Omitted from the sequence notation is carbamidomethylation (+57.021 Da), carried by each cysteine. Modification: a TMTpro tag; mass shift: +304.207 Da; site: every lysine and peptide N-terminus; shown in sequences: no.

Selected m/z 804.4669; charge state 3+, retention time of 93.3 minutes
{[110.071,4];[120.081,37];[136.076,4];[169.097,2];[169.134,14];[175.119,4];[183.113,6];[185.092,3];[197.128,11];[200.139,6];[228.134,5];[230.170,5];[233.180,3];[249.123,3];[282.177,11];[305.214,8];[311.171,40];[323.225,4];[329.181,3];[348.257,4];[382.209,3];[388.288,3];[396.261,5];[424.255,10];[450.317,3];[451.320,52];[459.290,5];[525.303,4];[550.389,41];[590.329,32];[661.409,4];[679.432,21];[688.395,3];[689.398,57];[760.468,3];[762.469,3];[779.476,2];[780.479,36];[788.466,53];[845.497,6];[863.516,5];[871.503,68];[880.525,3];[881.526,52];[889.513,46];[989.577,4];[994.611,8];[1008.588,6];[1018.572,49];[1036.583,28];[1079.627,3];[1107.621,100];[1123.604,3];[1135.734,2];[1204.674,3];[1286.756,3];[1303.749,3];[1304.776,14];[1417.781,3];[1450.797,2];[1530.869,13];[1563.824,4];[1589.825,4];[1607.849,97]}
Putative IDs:
1. PGMVVTFAPVNITTEVK (high)
Mods: only the fixed ones | Calculated mass: 2410.3791 Da | Mass error: -0.1 ppm | Matched intensity: 81% | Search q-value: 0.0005 | Neutral mass: 2410.379 Da | Order not fixed by the main ion series: P1-G2
Peaks accounted for: immonium F (120.081); int. AP (169.097); int. PV-28 (169.134); int. PV (197.128); int. NI-28 (200.139); int. NI (228.134); int. TF (249.123); tag ion (305.214); int. PVN (311.171); int. NIT (329.181); int. APVN (382.209); int. PVNI (424.255); y1 (451.320); b2 (459.290); int. PVNIT (525.303); y2 (550.389); b3 (590.329); y3 (679.432); b4 (689.398); a5 (760.468); y4-18 (762.469); y4 (780.479); b5 (788.466); y5-18 (863.516); b6-18 (871.503); y5 (881.526); b6 (889.513); y6 (994.611); a7 (1008.588); b7-18 (1018.572); b7 (1036.583); a8 (1079.627); b8 (1107.621); b9 (1204.674); y9-18 (1286.756); b10 (1303.749); y9 (1304.776); b11 (1417.781); b12 (1530.869)

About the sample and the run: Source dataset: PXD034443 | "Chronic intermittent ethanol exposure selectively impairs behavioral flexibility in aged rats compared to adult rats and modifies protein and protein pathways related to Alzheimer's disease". Species: Rattus norvegicus. Experimental condition: material: hippocampus; time: aged (70 weeks old at start); tmt mix: ethanol gavage and water gavage rats; fraction: 5. Digestion of the proteins employed trypsin. Measured on Q Exactive HF.